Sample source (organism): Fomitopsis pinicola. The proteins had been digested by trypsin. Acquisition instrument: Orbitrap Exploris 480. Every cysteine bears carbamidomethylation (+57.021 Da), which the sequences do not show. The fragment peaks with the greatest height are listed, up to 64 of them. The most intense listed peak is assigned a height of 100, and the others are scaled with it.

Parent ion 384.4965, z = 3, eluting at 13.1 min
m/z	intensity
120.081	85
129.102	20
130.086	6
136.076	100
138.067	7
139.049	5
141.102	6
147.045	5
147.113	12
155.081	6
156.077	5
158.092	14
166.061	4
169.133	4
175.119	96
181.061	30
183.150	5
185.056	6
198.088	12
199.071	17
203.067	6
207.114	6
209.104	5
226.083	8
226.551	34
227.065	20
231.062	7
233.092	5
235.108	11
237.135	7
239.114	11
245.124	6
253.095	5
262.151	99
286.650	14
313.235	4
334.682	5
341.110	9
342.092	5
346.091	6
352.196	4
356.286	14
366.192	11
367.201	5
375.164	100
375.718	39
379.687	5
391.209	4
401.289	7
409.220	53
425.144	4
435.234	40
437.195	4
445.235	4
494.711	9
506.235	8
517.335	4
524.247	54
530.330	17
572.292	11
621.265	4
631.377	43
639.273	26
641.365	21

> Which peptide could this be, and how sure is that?
YDDDAHPYR
Certainty: 99%
Other candidates: -

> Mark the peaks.
- 175.119: y1
- 435.234: y3
- 572.292: y4
- 286.650: y4(2+)
- 379.687: y6(2+)
- 437.195: y7(2+)
- 494.711: y8(2+)
- 158.092: y1-17
- 346.091: DDD internal
- 136.076: Imm-Y